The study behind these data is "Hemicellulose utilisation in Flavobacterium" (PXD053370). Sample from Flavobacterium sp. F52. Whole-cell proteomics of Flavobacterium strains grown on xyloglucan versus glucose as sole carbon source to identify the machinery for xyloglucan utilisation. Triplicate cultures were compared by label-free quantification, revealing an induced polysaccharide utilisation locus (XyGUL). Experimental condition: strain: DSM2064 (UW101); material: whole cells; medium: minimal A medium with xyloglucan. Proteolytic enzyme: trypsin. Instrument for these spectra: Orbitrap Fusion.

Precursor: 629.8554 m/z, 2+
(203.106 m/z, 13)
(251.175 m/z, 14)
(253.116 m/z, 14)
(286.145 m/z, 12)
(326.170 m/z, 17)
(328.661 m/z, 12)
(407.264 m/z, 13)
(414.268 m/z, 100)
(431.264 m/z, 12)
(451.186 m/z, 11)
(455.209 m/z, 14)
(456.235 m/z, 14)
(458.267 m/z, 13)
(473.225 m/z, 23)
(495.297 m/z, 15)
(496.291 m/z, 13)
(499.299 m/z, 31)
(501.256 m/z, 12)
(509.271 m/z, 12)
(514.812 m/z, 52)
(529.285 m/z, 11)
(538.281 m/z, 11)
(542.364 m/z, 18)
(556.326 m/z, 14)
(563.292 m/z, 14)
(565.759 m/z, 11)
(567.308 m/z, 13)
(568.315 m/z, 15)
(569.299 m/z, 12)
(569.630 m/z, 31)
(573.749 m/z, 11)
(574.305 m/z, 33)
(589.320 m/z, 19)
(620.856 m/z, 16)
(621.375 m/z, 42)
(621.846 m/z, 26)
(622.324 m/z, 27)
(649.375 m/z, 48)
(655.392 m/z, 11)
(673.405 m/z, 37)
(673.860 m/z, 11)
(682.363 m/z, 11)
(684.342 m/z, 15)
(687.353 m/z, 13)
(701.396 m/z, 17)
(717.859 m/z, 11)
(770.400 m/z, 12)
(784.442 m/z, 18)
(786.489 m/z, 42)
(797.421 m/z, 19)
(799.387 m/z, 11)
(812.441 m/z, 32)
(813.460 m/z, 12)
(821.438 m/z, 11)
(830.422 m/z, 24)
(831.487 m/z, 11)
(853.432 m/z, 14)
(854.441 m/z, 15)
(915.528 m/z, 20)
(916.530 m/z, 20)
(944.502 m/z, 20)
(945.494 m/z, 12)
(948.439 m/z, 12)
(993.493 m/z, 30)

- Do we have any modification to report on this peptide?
  No.

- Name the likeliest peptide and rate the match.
  ETLEIMKPIGK, secure

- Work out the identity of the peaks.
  {"y4+": 414.268, "y5+": 542.364, "y6+": 673.405, "y7+": 786.489, "y8+": 915.528, "y8++": 458.267, "y9++": 514.812, "b4+": 473.225, "y10-H2O++": 556.326, "b3-H2O+": 326.170, "b4-H2O+": 455.209, "a2+": 203.106, "parent-H2O++": 620.856, "y8+ isotope": 916.530}

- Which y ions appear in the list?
  y4, y5, y6, y7, y8 and y9.

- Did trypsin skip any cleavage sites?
  No site was missed.

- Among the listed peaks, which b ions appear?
  b4.